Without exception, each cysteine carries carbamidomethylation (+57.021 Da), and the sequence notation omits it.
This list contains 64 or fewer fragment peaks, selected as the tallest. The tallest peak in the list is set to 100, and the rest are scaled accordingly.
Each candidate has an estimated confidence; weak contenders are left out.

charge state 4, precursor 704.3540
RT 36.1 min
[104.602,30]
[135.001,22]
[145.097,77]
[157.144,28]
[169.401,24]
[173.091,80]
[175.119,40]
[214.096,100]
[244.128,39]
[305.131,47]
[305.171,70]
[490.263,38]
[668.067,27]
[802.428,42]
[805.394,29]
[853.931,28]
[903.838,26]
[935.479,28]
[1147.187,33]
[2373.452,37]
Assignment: TAALGTYEHYVRPHVGQQLSDSIDR selected as M+1
Reliability: 90%
Also possible: n/a
Elemental formula: C122H189N37O40; Protein match: Apolipoprotein A-II (A0AAQ4Q1C4); Location: 165-189; Organism: Gasterosteus aculeatus; Measured neutral mass: 2813.387 Da (M+1 peak); Residues whose order the peaks leave open: T1-A2, L4-H9, Y10-D21, S22-D24
Identified fragments: 145.10: a2, 173.09: b2, 175.12: y1, 244.13: b3, 490.26: y4, 935.48: y16++

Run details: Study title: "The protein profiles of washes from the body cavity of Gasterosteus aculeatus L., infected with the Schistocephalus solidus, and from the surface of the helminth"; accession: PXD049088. Species listed for the study: Gasterosteus aculeatus and Schistocephalus solidus. Body cavity and worm surface washes in PBS with protease inhibitors, lyophilised, concentrated on YM-10 filters, reduced/alkylated (TCEP, chloroacetamide), trypsin digested; C18 nanoLC 90 min gradient, Q Exactive HF-X positive mode DDA. Sample details: setting: wild-caught, freshwater lake. Proteolytic enzyme: trypsin. The instrument used was Q Exactive HF-X.